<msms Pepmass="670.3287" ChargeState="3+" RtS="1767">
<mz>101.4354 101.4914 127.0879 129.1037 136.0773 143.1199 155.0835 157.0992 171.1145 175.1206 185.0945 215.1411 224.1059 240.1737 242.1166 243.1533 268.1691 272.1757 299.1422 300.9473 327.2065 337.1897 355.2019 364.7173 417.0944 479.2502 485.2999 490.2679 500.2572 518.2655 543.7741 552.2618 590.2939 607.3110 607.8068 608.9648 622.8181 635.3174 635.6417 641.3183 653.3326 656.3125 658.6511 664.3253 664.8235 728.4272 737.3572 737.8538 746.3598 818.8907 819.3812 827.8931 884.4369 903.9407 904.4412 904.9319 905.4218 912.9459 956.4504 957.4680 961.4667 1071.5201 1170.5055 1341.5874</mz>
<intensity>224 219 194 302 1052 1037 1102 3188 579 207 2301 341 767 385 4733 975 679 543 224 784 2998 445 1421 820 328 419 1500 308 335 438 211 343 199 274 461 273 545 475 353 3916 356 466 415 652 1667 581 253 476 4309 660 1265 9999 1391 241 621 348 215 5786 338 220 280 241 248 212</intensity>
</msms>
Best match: SPGIYYNQENDKN(+0.98)GRPR
Reliability: almost certain, 99%
Monoisotopic mass: 2007.9399 Da
Explained intensity: 89%
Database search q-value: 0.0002
Observed mass: 2007.964 Da
Order not shown by the fragments: N10-D11, K12-N13, G14-R15
Ion assignments: 175.12 [y1], 272.18 [y2], 485.30 [y4], 243.15 [y4^2], 728.43 [y6], 364.72 [y6^2], 479.25 [y8^2], 543.77 [y9^2], 607.81 [y10^2], 664.82 [y11^2], 746.36 [y12^2], 827.89 [y13^2], 884.44 [y14^2], 912.95 [y15^2], 608.96 [y15^3], 961.47 [y16^2], 641.32 [y16^3], 185.09 [b2], 242.12 [b3], 355.20 [b4], 518.27 [b5], 656.31 [y11-NH3^2], 737.36 [y12-H2O^2], 737.85 [y12-NH3^2], 818.89 [y13-H2O^2], 819.38 [y13-NH3^2], 903.94 [y15-H2O^2], 904.44 [y15-NH3^2], 224.11 [b3-H2O], 337.19 [b4-H2O], 500.26 [b5-H2O], 905.42 [b8-H2O], 157.10 [a2], 327.21 [a4], 664.33 [precursor-H2O^3], 127.09 [internal PG-CO], 143.12 [internal GI-CO], 155.08 [internal PG], 171.11 [internal GI], 268.17 [internal PGI], 136.08 [immonium Y]

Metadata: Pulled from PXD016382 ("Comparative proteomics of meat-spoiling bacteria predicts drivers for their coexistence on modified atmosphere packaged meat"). The sample: material: bacterial cells; medium: meat simulation medium; time: exponential growth phase. Proteins were cut into peptides with trypsin. Instrument used: Q Exactive HF-X. Fragmentation used: HCD.